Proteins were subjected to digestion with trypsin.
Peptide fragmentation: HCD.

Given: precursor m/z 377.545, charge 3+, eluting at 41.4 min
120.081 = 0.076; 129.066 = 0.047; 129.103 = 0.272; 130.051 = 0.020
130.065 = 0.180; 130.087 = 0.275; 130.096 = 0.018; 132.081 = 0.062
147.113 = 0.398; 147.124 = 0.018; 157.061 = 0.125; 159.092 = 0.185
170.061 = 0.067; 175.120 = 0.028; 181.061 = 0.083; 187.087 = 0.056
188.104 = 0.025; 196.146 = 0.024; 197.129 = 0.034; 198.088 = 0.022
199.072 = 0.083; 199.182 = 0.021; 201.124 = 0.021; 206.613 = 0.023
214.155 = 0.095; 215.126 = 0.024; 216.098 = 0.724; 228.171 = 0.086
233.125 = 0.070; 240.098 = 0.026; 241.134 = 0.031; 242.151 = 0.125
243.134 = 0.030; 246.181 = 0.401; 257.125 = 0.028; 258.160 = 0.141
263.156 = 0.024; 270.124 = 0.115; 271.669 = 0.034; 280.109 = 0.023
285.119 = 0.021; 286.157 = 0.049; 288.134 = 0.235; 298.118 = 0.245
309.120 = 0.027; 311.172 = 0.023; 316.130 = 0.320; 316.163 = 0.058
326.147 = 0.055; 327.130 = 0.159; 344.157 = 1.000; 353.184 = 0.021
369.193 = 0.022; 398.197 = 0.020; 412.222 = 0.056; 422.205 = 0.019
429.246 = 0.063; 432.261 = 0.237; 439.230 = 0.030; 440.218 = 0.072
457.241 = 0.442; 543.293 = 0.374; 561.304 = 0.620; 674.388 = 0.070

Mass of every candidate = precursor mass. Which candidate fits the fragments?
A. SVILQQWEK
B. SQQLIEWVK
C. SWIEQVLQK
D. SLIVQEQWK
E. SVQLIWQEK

B: SQQLIEWVK. Compare the matched b and y ions: 1 for A, 8 for B, 1 for C, 2 for D and 1 for E.

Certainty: almost certain
Ion assignments:
* 129.103 = y1-H2O
* 130.087 = y1-NH3
* 147.113 = y1
* 159.092 = imm(W)
* 188.104 = a2
* 198.088 = b2-H2O
* 199.072 = b2-NH3
* 214.155 = internal QL-CO
* 216.098 = b2
* 228.171 = y2-H2O
* 242.151 = internal QL
* 243.134 = internal IE
* 246.181 = y2
* 257.125 = internal QQ
* 258.160 = internal WV-CO
* 286.157 = internal WV
* 288.134 = internal EW-CO
* 298.118 = internal EW-H2O
* 316.130 = internal EW
* 316.163 = a3
* 326.147 = b3-H2O
* 327.130 = b3-NH3
* 344.157 = b3
* 429.246 = a4
* 432.261 = y3
* 439.230 = b4-H2O
* 440.218 = b4-NH3
* 457.241 = b4
* 543.293 = y4-H2O
* 561.304 = y4
* 674.388 = y5